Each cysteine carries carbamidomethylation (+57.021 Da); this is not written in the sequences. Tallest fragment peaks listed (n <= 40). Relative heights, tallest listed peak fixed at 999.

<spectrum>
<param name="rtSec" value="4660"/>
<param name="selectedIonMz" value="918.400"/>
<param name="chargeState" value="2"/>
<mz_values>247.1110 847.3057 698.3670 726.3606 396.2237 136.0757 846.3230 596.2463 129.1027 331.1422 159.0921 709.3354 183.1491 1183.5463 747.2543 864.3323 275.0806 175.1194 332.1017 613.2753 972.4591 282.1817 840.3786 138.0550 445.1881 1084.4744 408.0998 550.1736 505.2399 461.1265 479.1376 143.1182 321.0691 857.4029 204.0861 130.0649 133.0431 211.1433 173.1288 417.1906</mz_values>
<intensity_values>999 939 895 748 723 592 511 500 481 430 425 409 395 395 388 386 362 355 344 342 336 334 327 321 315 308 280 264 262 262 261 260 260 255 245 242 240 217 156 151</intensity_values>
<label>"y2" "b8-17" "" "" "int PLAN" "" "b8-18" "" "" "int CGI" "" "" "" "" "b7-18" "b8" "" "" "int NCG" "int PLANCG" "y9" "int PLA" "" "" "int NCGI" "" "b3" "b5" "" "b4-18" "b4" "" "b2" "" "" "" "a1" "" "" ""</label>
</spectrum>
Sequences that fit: {"CCSAANTVPLANCGIMP": "strong"}
Molecular formula: C73H122N22O25S4; Monoisotopic mass: 1834.7834 Da; Share of listed intensity explained: 48%; Cleavages seen: 6 of 16; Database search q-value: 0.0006; Taxon: Dreissena polymorpha; Neutral mass: 1834.785 Da

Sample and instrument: The sample under study is from Dreissena polymorpha. The protease here was trypsin. Instrument | Q Exactive HF.